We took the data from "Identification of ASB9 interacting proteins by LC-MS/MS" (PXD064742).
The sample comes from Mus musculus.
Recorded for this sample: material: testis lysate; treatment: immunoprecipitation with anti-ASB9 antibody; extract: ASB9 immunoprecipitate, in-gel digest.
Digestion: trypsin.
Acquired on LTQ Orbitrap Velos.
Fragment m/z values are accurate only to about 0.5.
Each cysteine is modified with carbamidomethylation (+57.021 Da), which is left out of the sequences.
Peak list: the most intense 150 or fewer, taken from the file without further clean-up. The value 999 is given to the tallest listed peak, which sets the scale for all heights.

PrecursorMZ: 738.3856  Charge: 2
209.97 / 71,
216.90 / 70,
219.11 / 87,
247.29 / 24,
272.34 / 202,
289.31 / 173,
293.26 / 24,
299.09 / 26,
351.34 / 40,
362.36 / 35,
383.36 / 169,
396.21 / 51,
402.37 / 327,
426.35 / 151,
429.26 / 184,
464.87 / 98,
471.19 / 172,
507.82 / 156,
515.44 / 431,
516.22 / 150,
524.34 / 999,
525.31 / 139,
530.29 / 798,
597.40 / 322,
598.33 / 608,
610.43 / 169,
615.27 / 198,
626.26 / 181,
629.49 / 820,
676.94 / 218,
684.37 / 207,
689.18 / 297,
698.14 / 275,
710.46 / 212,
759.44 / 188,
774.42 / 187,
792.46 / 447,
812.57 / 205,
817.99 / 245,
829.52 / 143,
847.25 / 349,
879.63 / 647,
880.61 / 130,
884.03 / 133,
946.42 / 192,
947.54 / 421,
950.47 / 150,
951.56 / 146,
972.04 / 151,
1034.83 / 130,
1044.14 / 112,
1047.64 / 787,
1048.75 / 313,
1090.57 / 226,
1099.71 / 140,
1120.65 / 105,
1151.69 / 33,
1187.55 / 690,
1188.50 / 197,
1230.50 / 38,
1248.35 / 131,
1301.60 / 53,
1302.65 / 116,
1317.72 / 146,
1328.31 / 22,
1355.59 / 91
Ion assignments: y2 +NR (289.31), y3 +I (402.37), y4 +Q (530.29), y5 +V (629.49), y6 +Y (792.46), y7 +S (879.63), y8 +A (950.47), y9 +P (1047.64), y9²⁺ (524.34), b4 (429.26), b6 +PA (597.40), b7 +S (684.37), b8 +Y (847.25), b9 +V (946.42), b11 +QI (1187.55), b12 +N (1301.60), b8-H2O (829.52), y7 isotope (880.61), y9 isotope (1048.75), b11 isotope (1188.50)
Likeliest peptide: (-17.03)-QGIFPASYVQINR - 99%
PTMs: cyclisation to pyroglutamate on the N-terminus
Calculated mass: 1474.7569 Da
Intensity explained: 52%
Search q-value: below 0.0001
Protein: Vinexin (Sorbs3, Q9R1Z8)
Residues: 566-578
Protein's organism: Mus musculus
Measured neutral mass: 1474.757 Da